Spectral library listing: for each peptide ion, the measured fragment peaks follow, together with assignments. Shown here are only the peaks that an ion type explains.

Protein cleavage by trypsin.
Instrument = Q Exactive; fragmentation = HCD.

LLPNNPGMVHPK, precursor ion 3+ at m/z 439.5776
	199.181;1.000 a2
	110.072;0.790 imm. H
	765.410;0.496 y7
	244.166;0.465 y2
	326.146;0.456 int PNN
	129.103;0.428 y1-H2O
	147.113;0.384 y1
	130.087;0.250 y1-NH3
	537.276;0.241 b10++
	227.176;0.237 b2
	545.779;0.200 y10++
	381.226;0.174 y3
	364.187;0.170 y10+++
	879.446;0.151 y8
	668.357;0.144 y6
	383.203;0.134 y7++
	993.492;0.114 y9
Conf.: almost certain, 99%

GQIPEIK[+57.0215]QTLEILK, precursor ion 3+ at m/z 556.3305
	186.088;1.000 b2
	684.910;0.722 y11++
	169.061;0.344 b2-NH3
	147.113;0.306 y1
	129.103;0.285 y1-H2O
	227.103;0.216 int PE
	260.197;0.163 y2
	130.087;0.144 y1-NH3
	844.522;0.103 y7
	199.108;0.095 int PE-CO
	571.863;0.092 y9++
	1029.628;0.089 y8
	102.056;0.088 imm. E
	197.129;0.086 int TL-H2O
	215.140;0.086 int TL
	299.172;0.083 b3
	340.187;0.080 int IPE
	741.446;0.070 y12++
	187.145;0.068 y3++
Conf.: highly likely, 90%

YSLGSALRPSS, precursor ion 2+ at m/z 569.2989
	136.076;1.000 imm. Y
	774.411;0.851 y8
	887.496;0.414 y9
	223.108;0.323 a2
	974.526;0.265 y10
	251.103;0.247 b2
	717.394;0.217 y7
	435.741;0.177 y9-NH3++
	870.469;0.171 y9-NH3
	630.359;0.166 y6
	559.324;0.144 y5
	233.092;0.128 b2-H2O
Conf.: almost certain, 98%

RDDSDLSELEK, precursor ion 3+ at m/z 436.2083
	589.222;1.000 b5
	605.315;0.427 y5
	147.113;0.287 y1
	129.103;0.211 y1-H2O
	387.163;0.175 b3
	130.087;0.160 y1-NH3
	389.240;0.157 y3
	258.146;0.142 y2-H2O
	474.195;0.137 b4
	276.156;0.126 y2
	102.055;0.121 imm. E
	518.286;0.109 y4
	456.184;0.108 b4-H2O
	702.300;0.080 b6
	330.166;0.076 int LSE
	718.394;0.066 y6
Conf.: almost certain, 99%